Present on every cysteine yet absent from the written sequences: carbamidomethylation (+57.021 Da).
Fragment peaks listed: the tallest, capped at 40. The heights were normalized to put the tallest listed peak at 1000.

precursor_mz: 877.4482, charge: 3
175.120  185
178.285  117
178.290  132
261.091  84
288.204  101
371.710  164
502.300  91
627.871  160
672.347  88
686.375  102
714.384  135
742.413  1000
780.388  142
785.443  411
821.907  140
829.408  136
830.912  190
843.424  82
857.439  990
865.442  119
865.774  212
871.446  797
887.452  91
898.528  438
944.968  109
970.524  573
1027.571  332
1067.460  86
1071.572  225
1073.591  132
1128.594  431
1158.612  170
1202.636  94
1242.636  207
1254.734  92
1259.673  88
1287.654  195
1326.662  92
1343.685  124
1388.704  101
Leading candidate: TDLDKLVIEMETNGTIDPE(me)E(me)AIR
Certainty: fairly confident
Calculated mass: 2629.3157 Da
Precursor error: +2.7 ppm
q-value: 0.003
Observed mass: 2629.323 Da
Order not shown by the fragments: T1-L6, P18-E19, E20-A21
Explained peaks: y1 = 175.12, y2 = 288.20, y4 = 502.30, y6 = 742.41, y6^2 = 371.71, y7 = 857.44, y8 = 970.52, y9 = 1071.57, y10 = 1128.59, y11 = 1242.64, y12 = 1343.69, y12^2 = 672.35, b6 = 686.38, b7 = 785.44, b8 = 898.53, b9 = 1027.57, b10 = 1158.61, b11 = 1287.65, b12 = 1388.70, b14^2 = 780.39, b15^2 = 830.91, b16^2 = 887.45, b17^2 = 944.97, y12-NH3 = 1326.66, b15-H2O^2 = 821.91, precursor-H2O^3 = 871.45, int(EM) = 261.09

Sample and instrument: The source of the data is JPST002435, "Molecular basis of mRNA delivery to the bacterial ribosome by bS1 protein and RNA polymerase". Sample organism: Escherichia coli. The protease here was trypsin. Spectra were recorded on Orbitrap Fusion Lumos using HCD fragmentation.